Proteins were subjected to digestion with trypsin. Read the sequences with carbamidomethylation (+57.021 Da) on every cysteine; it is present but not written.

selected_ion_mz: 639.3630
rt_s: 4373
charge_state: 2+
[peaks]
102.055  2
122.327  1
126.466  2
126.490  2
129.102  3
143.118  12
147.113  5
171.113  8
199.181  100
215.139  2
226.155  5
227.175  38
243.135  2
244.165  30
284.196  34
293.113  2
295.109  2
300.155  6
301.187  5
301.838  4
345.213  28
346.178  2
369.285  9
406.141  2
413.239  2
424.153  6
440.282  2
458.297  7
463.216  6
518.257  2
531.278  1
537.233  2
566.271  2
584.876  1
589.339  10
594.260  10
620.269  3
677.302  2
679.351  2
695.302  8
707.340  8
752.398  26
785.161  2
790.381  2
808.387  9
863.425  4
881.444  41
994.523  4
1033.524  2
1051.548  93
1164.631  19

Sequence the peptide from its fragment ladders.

The precursor ion at m/z 639.3630 carries charge 2+, so its neutral mass is 1276.711 Da.

Reading the y ions from the C-terminus, with water plus a proton (19.018) as the start:
y1 147.113: +128.095 = K
y2 244.165: +97.052 = P
y3 345.213: +101.048 = T
y4 458.297: +113.084 = L/I
y5 589.339: +131.042 = M
y6 752.398: +163.059 = Y
y7 881.444: +129.046 = E
y8 994.523: +113.079 = L/I
y9 1051.548: +57.025 = G
y10 1164.631: +113.083 = L/I
From the end of the y ladder to the whole peptide (MH+): 113.09 = L/I

Take a proton (1.007) as the start and read the b series from the N-terminus:
b2 227.175: +226.168 = a gap consistent with L/I + L/I
b3 284.196: +57.021 = G

The peptide assignment is ILGIEYMITPK, for which the calculated mass is 1276.710 Da. The ladders do not distinguish L from I.

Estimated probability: 0.99
Labelled peaks: y1 = 147.11 | y2 = 244.17 | y3 = 345.21 | y4 = 458.30 | y5 = 589.34 | y6 = 752.40 | y7 = 881.44 | y8 = 994.52 | y9 = 1051.55 | y10 = 1164.63 | b2 = 227.18 | b3 = 284.20 | y1-18 = 129.10 | y2-18 = 226.16 | y4-18 = 440.28 | y7-18 = 863.43 | a2 = 199.18 | internal LG-28 = 143.12 | internal LG = 171.11 | internal IT = 215.14 | internal IE = 243.14 | internal EY = 293.11 | internal YM = 295.11 | internal GIE = 300.16 | internal MIT = 346.18 | internal EYM-18 = 406.14 | internal LGIE = 413.24 | internal EYM = 424.15 | internal GIEY = 463.22 | internal IEYM = 537.23 | E immonium = 102.06